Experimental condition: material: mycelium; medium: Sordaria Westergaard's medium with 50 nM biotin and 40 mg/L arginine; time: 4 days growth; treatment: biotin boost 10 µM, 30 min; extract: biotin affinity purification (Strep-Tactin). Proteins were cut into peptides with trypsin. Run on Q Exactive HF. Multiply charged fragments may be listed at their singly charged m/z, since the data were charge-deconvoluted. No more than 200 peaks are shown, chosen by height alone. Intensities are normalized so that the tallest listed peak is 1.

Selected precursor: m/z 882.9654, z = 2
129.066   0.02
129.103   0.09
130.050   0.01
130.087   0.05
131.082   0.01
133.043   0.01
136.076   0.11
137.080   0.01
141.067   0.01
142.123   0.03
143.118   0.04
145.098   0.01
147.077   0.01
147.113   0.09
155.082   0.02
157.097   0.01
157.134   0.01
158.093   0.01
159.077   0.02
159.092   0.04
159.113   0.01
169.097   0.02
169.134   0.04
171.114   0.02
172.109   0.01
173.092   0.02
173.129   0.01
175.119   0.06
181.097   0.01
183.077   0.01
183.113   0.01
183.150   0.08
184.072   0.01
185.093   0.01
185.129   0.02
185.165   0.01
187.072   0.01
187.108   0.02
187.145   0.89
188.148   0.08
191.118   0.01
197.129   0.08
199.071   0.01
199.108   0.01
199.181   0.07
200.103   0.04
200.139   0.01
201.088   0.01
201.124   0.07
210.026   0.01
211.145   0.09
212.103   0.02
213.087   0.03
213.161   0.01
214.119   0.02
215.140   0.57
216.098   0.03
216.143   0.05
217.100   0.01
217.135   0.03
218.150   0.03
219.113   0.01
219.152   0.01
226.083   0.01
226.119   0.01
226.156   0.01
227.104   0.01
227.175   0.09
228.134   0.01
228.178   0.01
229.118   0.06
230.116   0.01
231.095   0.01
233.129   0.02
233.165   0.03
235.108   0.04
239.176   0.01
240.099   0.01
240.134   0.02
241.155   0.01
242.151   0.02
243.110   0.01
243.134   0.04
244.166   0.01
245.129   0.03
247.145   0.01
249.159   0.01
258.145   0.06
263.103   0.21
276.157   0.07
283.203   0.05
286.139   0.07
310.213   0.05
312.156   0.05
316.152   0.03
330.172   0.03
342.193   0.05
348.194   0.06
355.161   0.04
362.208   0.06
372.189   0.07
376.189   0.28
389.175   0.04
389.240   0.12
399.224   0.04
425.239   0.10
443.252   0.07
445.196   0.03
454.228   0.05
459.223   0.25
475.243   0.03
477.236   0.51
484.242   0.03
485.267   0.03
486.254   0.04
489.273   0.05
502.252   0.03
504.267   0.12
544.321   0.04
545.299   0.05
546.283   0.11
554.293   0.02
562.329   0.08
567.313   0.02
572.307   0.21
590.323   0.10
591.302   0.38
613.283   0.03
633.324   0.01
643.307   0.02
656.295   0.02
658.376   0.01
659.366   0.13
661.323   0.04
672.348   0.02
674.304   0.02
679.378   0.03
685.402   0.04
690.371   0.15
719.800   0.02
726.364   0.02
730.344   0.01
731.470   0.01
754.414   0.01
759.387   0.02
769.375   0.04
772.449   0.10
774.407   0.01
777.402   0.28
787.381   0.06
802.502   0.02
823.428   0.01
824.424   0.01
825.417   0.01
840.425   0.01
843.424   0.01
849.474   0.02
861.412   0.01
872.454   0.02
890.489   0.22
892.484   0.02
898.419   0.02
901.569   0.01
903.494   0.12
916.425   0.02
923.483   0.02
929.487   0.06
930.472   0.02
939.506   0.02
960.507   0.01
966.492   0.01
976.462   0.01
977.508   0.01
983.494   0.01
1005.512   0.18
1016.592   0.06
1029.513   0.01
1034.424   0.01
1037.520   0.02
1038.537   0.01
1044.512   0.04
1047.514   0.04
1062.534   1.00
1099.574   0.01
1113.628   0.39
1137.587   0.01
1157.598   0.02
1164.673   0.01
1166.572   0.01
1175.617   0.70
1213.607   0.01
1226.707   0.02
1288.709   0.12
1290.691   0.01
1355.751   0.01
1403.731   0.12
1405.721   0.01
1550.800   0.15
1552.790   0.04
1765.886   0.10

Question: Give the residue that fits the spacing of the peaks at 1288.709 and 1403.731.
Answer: The difference is 115.022, which corresponds to aspartate (D), residue mass 115.027.

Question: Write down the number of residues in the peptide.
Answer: Length: 16 residues.

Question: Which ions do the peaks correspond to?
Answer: 129.10 y1-H2O, 130.09 y1-NH3, 143.12 LG-CO internal, 147.11 y1, 159.11 SV-CO internal, 169.10 SV-H2O internal, 171.11 LG internal, 173.13 LS-CO internal, 183.11 LS-H2O internal, 187.11 SV internal, 187.15 a2, 188.15 a2 iso1, 197.13 b2-H2O, 199.18 IL-CO internal, 201.12 LS internal, 215.14 b2, 216.14 b2 iso1, 227.18 IL internal, 228.18 IL internal iso1, 229.12 DI internal, 235.11 FD-CO internal, 243.13 LE internal, 258.15 y2-H2O, 263.10 FD internal, 276.16 y2, 286.14 LGD internal, 316.15 DLS internal, 362.21 b3, 376.19 IFD internal, 389.24 y3, 399.22 DILG internal, 445.20 SDLE internal, 459.22 b4-H2O, 477.24 b4, 486.25 y4-H2O, 489.27 IFDI internal, 504.27 y4, 562.33 a5, 572.31 b5-H2O, 590.32 b5, 591.30 y5, 690.37 y6, 759.39 y7-H2O, 777.40 y7, 890.49 y8, 1005.51 y9, 1062.53 y10, 1157.60 y11-H2O, 1175.62 y11, 1288.71 y12, 1403.73 y13, 1550.80 y14

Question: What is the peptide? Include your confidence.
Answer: TIFDILGDLSVSDLEK
Certainty: 0.99
Also possible: none found